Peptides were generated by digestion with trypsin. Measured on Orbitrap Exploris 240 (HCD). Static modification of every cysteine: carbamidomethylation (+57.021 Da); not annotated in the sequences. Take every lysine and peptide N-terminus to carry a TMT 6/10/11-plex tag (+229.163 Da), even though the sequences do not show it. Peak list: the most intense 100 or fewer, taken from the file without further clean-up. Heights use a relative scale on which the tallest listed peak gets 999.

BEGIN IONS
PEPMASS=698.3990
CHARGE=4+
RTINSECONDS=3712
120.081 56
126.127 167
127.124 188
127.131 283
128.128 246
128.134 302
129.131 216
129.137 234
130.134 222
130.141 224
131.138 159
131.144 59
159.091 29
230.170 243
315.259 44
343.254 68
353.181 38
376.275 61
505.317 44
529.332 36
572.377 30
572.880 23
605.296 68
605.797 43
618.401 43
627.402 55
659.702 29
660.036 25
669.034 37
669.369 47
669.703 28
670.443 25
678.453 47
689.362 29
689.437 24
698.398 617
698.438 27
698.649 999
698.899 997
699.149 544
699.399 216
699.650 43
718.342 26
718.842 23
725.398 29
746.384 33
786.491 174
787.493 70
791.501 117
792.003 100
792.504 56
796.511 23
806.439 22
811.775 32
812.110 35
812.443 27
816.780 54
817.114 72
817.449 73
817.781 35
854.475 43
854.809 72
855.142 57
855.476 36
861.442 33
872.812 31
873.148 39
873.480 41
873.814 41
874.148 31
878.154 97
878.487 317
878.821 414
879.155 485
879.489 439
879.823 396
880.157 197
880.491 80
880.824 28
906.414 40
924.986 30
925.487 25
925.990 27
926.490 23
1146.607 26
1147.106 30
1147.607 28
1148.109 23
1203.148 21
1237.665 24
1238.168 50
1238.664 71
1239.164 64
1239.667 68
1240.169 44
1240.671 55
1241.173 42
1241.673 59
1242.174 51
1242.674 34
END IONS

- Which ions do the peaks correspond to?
  precursor^4 M+1 698.649
precursor^4 M+2 698.899
precursor^4 698.398
precursor^4 M+3 699.149
reporter 128.134
reporter 127.131
reporter 128.128
cleaved tag 230.170
reporter 129.137
reporter 130.141
reporter 130.134
reporter 129.131
reporter 127.124
y5 786.491
reporter 126.127
reporter 131.138
y10^2 791.501
y10^2 M+1 792.003
y16^3 M+2 817.449
y16^3 M+1 817.114
y5 M+1 787.493
b1 343.254
b7^2 605.296
y1 376.275
reporter 131.144
imm. F 120.081
y10^2 M+2 792.504
y16^3 816.780
y8^2 678.453
b12^3 M+1 669.369
a1 315.259
y2 505.317
b7^2 M+1 605.797
y3 618.401
b5 906.414
b12^3 669.034
b2 529.332
y16^3 M+3 817.781
b4 746.384
y6^2 572.377
imm. W 159.091
b3 689.362
b12^3 M+2 669.703
b9^2 718.342
y4 689.437
y6^2 M+1 572.880
b9^2 M+1 718.842
internal PELVK 796.511

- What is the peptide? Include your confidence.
  1) LWCGCFRPELVKPALEK (99%)